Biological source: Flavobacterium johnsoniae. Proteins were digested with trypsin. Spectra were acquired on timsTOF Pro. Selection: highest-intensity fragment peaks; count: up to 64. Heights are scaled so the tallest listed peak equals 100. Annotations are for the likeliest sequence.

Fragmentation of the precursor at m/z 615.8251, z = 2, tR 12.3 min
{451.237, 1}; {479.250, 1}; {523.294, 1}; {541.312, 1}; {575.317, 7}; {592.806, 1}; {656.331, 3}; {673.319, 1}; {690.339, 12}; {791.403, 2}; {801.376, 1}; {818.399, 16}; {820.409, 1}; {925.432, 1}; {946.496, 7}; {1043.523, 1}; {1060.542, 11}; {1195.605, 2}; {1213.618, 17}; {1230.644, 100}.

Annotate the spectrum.
575.32: y5
690.34: y6 +D
818.40: y7 +Q
946.50: y8 +K
1060.54: y9 +N
541.31: b5
656.33: b6 +D
673.32: y6-NH3
801.38: y7-NH3
1043.52: y9-NH3
523.29: b5-H2O
925.43: b9-H2O
1230.64: precursor

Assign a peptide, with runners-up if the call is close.
1. GLNKQDGTELR (prob. 99%)